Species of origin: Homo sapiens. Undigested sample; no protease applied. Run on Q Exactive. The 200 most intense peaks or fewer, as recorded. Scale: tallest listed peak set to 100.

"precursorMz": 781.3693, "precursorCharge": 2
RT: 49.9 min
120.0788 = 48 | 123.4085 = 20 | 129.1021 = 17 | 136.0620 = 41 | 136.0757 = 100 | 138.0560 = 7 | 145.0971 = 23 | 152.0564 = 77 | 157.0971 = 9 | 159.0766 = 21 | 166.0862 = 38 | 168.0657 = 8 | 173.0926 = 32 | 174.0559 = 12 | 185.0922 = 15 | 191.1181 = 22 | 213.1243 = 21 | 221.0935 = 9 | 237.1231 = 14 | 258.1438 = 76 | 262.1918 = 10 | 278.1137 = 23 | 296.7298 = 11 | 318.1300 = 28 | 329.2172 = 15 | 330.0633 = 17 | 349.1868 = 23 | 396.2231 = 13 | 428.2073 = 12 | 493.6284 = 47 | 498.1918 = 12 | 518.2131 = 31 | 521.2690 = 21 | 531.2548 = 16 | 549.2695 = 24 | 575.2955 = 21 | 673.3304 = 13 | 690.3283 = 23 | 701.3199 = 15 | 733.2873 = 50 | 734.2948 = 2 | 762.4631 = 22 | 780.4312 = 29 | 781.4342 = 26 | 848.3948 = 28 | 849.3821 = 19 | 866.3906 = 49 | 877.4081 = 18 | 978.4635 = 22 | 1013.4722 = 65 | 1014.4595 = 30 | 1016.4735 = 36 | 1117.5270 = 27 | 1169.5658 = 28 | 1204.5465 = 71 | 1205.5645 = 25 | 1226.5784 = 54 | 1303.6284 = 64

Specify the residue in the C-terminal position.
The residue is phenylalanine (F).

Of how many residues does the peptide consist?
Number of residues: 15.

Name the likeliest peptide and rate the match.
TAYGGVFGNKQDSAF (high)

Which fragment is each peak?
120.0788: imm. F; 136.0757: imm. Y; 145.0971: a2; 166.0862: y1; 173.0926: b2; 237.1231: y2; 278.1137: internal YGG; 521.2690: a6; 531.2548: b6-H2O; 549.2695: b6; 848.3948: y8-H2O; 849.3821: b9-H2O; 866.3906: y8; 978.4635: b10-NH3; 1013.4722: y9; 1169.5658: y11; 1226.5784: y12